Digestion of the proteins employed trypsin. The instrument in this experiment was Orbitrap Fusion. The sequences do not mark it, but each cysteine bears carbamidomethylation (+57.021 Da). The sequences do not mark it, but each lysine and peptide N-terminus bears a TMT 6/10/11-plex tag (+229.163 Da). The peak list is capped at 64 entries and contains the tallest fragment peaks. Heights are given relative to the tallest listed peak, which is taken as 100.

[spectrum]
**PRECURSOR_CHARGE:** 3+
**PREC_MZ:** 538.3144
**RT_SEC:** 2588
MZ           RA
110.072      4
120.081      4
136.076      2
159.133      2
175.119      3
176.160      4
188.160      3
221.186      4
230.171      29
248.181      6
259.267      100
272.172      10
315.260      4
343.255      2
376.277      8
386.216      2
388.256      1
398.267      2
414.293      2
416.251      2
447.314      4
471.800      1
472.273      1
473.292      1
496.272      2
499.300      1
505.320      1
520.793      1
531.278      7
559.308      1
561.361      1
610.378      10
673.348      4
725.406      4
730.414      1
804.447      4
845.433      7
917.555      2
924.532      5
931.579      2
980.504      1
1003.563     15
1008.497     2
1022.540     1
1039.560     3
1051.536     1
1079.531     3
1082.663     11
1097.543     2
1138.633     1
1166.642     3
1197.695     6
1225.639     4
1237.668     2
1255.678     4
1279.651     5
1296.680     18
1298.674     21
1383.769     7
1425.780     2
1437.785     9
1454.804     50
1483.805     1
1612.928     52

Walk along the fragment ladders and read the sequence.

The precursor at m/z 538.3144 with charge 3+ has a neutral mass of 1611.921 Da.

y ladder from the C-terminus, baseline water + proton = 19.018:
y1 376.277: +357.259 = K(+229.16)
y2 447.314: +71.037 = A
y3 610.378: +163.064 = Y
y4 725.406: +115.028 = D
y5 1082.663: +357.257 = K(+229.16)
y6 1197.695: +115.032 = D
Remaining mass between the last y ion and MH+: 415.23 = W with the terminal +229.16

b ions in order from the N-terminus, measured from a proton (1.007):
b1 416.251: +415.244 = W with the terminal +229.16
b2 531.278: +115.027 = D
b4 1003.563: +472.285 = a gap that may be D + K(+229.16) (this step gives no order)
b6 1237.668: +234.105 = a gap that may be A + Y, or F + S, or H + P (this step gives no order)
Delta (MH+ - H2O - last b): 357.25 = K(+229.16)

Match: WDKDYAK, calculated mass 1611.923 Da.

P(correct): 99%
Annotated peaks: 1612.928 [parent], 230.171 [whole tag], 1003.563 [b4], 1082.663 [y5], 610.378 [y3], 376.277 [y1], 531.278 [b2], 1197.695 [y6], 447.314 [y2], 725.406 [y4], 416.251 [b1], 1237.668 [b6], 136.076 [imm. Y], 388.256 [a1]